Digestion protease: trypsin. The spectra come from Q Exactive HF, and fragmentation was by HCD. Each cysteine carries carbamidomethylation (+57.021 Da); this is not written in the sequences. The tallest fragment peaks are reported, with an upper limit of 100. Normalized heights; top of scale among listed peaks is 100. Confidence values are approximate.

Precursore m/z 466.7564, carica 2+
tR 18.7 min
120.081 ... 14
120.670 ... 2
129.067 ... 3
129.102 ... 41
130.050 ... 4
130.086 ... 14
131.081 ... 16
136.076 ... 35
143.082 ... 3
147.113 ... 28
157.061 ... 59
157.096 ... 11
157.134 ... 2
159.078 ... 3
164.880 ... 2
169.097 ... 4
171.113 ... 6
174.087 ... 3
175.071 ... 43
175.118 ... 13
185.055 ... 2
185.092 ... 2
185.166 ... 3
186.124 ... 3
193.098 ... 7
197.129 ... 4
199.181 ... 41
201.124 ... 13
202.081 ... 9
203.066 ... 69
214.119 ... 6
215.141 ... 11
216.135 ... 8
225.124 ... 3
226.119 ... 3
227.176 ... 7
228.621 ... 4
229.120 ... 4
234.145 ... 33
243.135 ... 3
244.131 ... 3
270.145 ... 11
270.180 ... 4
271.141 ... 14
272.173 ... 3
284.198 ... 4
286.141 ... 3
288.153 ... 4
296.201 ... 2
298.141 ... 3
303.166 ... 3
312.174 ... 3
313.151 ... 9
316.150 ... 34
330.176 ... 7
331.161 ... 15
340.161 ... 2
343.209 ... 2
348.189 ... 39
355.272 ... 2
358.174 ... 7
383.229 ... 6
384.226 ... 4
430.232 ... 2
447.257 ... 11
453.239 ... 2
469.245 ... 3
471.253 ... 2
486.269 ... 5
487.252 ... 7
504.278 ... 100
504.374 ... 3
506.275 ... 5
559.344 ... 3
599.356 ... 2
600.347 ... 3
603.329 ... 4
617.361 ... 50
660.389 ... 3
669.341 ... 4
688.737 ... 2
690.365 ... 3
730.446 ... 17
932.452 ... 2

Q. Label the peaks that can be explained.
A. 147.113 [y1], 234.145 [y2], 348.189 [y3], 447.257 [y4], 504.278 [y5], 617.361 [y6], 730.446 [y7], 203.066 [b2], 316.150 [b3], 129.102 [y1-H2O], 130.086 [y1-NH3], 216.135 [y2-H2O], 330.176 [y3-H2O], 331.161 [y3-NH3], 430.232 [y4-NH3], 486.269 [y5-H2O], 487.252 [y5-NH3], 244.131 [y5-NH3 2+], 599.356 [y6-H2O], 185.055 [b2-H2O], 298.141 [b3-H2O], 175.071 [a2], 288.153 [a3], 157.096 [int GV], 171.113 [int IG], 174.087 [int NS-CO], 186.124 [int VN-CO], 199.181 [int LI-CO], 201.124 [int DL-CO], 202.081 [int NS], 214.119 [int VN], 227.176 [int LI], 229.120 [int DL], 270.180 [int IGV], 271.141 [int GVN], 284.198 [int LIG], 358.174 [int GVNS], 384.226 [int IGVN]

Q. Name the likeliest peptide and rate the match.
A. SDLIGVNSK (prob. 0.99)

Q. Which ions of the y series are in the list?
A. y1, y2, y3, y4, y5, y6 and y7.

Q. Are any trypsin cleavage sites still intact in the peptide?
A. Zero missed sites.